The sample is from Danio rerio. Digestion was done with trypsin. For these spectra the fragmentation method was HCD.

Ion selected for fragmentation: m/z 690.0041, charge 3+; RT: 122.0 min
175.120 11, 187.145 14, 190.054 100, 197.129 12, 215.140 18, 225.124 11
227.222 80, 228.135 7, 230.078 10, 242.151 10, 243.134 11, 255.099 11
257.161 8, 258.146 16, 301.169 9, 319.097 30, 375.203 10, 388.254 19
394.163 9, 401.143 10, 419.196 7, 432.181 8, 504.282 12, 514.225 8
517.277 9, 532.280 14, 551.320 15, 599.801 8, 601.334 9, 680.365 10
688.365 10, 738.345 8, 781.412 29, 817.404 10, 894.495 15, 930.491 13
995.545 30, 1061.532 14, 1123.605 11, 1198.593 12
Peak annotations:
388.254	y3 +LQK
551.320	y4 +Y
680.365	y5 +E
781.412	y6 +T
894.495	y7 +L
995.545	y8 +T
1123.605	y9 +Q
190.054	b1 +(ac)-M(ox)
319.097	b2 +E
432.181	b3 +L
257.161	y2-H2O
258.146	y2-NH3
255.099	b2-CH4SO
225.124	int(EL-H2O)
228.135	int(LN)
230.078	int(ND)
242.151	int(LQ)
243.134	int(EL)
394.163	int(TEY)
401.143	int(NDGN)
Candidate peptides:
1) (ac)-M(ox)ELNDGNLQTLTEYLQK (firm)
Error: +3.6 ppm | Cleavages seen: 10 of 16 | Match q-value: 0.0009 | Protein match: Exportin-2 (cse1l, Q7SZC2) | Taxon: Danio rerio
Probable co-eluting peptide: ITGM(ox)LLEIDNSELLHMLESPESLR/4 at m/z 689.85, with y1 175.120, b2 215.140, b4 419.196, y4 504.282, b5 532.280, y5 601.334, y6 688.365, y7 817.404, y8 930.491, y9 1061.532, y10 1198.593